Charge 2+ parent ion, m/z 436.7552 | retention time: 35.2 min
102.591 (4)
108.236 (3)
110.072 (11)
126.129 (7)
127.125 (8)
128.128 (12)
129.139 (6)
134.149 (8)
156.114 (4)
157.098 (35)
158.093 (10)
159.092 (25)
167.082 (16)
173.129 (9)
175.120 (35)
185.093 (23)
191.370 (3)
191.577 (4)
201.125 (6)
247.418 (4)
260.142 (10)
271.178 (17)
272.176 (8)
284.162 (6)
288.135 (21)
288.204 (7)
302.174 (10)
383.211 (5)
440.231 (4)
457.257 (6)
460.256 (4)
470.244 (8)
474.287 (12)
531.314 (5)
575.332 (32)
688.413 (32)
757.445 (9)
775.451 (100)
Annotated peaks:
175.120  y1
288.204  y2
474.287  y3
575.332  y4
688.413  y5
775.451  y6
185.093  b2
158.093  y1-NH3
271.178  y2-NH3
457.257  y3-NH3
757.445  y6-H2O
167.082  b2-H2O
157.098  a2
173.129  internal SI-CO
201.125  internal SI
260.142  internal TW-CO
284.162  internal SIT-H2O
288.135  internal TW
302.174  internal SIT
159.092  W immonium
Best candidate: PSITWIR
Probability: 99%
Formula: C41H65N11O10
Theoretical neutral mass: 871.4916 Da
Mass error: +4.9 ppm
Bonds covered: 6 of 6
Protein's organism: Mus musculus
Specificity: one end was not made by the enzyme
Residues whose order the peaks leave open: none

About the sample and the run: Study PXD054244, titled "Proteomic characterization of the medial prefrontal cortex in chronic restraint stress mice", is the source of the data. The sample analysed here came from Mus musculus. Conditions of this sample: material: medial prefrontal cortex. Peptides were generated by digestion with trypsin. Measured on Orbitrap Fusion Lumos.